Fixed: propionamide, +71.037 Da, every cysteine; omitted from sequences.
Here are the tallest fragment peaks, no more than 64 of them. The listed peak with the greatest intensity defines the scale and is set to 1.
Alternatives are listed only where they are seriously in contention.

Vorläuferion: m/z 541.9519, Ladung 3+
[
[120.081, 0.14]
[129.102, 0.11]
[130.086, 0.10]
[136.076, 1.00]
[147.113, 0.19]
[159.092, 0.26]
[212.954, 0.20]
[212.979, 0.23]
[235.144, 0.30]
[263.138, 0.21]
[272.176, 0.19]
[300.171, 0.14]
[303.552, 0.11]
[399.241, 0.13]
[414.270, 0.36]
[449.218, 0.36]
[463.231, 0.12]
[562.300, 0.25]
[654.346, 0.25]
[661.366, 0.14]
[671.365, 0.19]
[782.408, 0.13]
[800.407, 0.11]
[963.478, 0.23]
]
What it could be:
- YVWLVYEQEGPLK (secure)
Modifications: none
Calculated mass: 1622.8344 Da
Precursor error: -0.4 ppm
Matched intensity: 85%
Bond coverage: 8 of 12
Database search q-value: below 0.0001
Measured neutral mass: 1622.834 Da
Order not fixed by the main ion series: Y1-V2, Q8-E9, G10-L12
Ions assigned: y1-H2O+ 129.102; y1-NH3+ 130.086; imm(Y) 136.076; y1+ 147.113; imm(W) 159.092; a2+ 235.144; b2+ 263.138; int(WL-CO) 272.176; int(WL) 300.171; int(VWL) 399.241; y4+ 414.270; b3+ 449.218; b4+ 562.300; y6-NH3+ 654.346; b5+ 661.366; y6+ 671.365; y7-H2O+ 782.408; y7+ 800.407; y8+ 963.478

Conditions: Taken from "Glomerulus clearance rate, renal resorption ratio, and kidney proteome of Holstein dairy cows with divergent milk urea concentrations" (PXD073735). The sample material stems from Bos taurus. Recorded for this sample: strain: German Holstein; material: kidney cortex and medulla; medium: total mixed ration, 15% crude protein. The protein sample was treated with trypsin for digestion. Acquisition instrument: Q Exactive HF.